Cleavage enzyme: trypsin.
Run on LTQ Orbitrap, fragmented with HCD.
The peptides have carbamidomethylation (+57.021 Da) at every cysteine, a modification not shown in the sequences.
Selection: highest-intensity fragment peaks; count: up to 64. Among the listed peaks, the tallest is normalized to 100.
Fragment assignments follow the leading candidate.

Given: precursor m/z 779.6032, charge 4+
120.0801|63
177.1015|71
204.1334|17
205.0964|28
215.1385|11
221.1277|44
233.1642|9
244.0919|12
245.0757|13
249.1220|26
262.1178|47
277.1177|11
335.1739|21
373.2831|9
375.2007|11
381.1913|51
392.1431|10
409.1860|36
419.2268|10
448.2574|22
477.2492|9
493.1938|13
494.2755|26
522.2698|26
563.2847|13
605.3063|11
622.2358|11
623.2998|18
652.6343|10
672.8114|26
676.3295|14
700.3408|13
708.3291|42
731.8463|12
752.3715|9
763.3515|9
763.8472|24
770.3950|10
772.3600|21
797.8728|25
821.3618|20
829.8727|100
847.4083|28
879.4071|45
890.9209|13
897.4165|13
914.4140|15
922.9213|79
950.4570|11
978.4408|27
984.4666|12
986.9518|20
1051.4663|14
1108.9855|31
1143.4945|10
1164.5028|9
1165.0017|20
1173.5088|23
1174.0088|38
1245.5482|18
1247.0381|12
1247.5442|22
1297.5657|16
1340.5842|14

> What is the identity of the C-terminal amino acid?
K = lysine.

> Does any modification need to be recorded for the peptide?
Yes. Modification list: oxidation on M19.

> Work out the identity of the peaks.
204.1334: y2 | 335.1739: y3 | 448.2574: y4 | 563.2847: y5 | 700.3408: y6 | 847.4083: y7 | 984.4666: y8 | 1245.5482: y10 | 672.8114: y11++ | 708.3291: y12++ | 772.3600: y13++ | 829.8727: y14++ | 879.4071: y15++ | 922.9213: y16++ | 986.9518: y17++ | 1051.4663: y18++ | 1108.9855: y19++ | 1173.5088: y20++ | 1247.0381: y21++ | 1297.5657: y22++ | 205.0964: b2 | 262.1178: b3 | 409.1860: b4 | 522.2698: b5 | 1143.4945: b10 | 676.3295: y12-CH4SO++ | 763.3515: y13-H2O++ | 763.8472: y13-NH3++ | 797.8728: y14-CH4SO++ | 821.3618: y14-NH3++ | 890.9209: y16-CH4SO++ | 914.4140: y16-NH3++ | 978.4408: y17-NH3++ | 1164.5028: y20-H2O++ | 1165.0017: y20-NH3++ | 605.3063: b6-H2O | 752.3715: b7-H2O | 1340.5842: b12-H2O | 177.1015: a2 | 381.1913: a4 | 494.2755: a5 | 215.1385: internal IT | 221.1277: internal TF-CO | 244.0919: internal DQ | 245.0757: internal ED | 249.1220: internal TF | 277.1177: internal FE | 392.1431: internal FED | 419.2268: internal GFIT | 493.1938: internal TFED | 120.0801: imm(F) | 1174.0088: y20++ isotope | 1247.5442: y21++ isotope

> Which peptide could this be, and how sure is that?
GFGFITFEDEQSVDQAVNM[Oxidation]HFHDIMGK
Certainty: 0.99
Not ruled out: none

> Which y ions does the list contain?
y2, y3, y4, y5, y6, y7, y8, y10, y11, y12, y13, y14, y15, y16, y17, y18, y19, y20, y21 and y22.